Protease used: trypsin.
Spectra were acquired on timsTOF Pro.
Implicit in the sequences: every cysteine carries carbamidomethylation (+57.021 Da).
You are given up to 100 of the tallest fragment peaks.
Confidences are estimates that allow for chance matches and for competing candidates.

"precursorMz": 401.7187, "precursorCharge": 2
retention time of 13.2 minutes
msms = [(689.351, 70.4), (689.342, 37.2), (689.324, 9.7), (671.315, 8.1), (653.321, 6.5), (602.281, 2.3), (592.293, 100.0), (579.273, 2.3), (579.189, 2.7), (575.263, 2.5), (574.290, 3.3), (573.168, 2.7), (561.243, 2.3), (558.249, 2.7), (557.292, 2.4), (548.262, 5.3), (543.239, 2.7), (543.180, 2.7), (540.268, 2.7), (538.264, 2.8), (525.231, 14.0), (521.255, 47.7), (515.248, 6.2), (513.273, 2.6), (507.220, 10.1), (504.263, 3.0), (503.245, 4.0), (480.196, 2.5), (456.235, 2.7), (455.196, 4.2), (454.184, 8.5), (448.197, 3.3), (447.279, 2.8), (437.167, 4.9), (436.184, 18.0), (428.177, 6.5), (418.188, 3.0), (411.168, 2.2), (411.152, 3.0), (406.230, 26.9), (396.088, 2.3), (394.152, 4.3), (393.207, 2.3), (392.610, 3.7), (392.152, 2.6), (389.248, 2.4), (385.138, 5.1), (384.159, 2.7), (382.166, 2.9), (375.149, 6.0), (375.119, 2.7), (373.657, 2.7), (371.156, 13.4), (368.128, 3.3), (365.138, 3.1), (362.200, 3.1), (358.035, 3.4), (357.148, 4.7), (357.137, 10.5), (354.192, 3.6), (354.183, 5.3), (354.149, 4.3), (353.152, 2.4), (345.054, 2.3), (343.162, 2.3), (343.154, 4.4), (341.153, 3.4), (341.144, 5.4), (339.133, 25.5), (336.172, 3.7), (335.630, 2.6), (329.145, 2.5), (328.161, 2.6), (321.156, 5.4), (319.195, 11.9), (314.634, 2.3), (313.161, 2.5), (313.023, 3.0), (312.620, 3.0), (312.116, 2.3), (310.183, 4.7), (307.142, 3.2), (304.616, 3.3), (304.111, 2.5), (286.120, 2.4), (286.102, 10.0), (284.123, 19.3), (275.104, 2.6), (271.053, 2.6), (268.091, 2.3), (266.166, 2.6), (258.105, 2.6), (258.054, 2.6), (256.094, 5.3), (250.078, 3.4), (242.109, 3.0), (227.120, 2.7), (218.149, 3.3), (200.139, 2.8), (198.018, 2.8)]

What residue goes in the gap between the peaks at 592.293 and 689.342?
Gap 97.049: proline (P), residue mass 97.053.

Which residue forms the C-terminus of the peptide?
K (lysine).

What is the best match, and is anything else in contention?
LPADSTAK
Conf.: 0.99
Other candidates: -

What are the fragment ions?
200.139 y2-18; 218.149 y2; 284.123 int PAD; 286.102 int DST-18; 304.111 int DST; 319.195 y3; 336.172 y7-18^2; 371.156 int PADS; 375.149 int ADST; 393.207 p-17^2; 406.230 y4; 503.245 y5-18; 521.255 y5; 543.239 int PADSTA; 574.290 y6-18; 575.263 y6-17; 592.293 y6; 689.342 y7

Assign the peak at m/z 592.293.
The signal at m/z 592.293 is annotated y6: the last 6 residues (ADSTAK), charge 1+.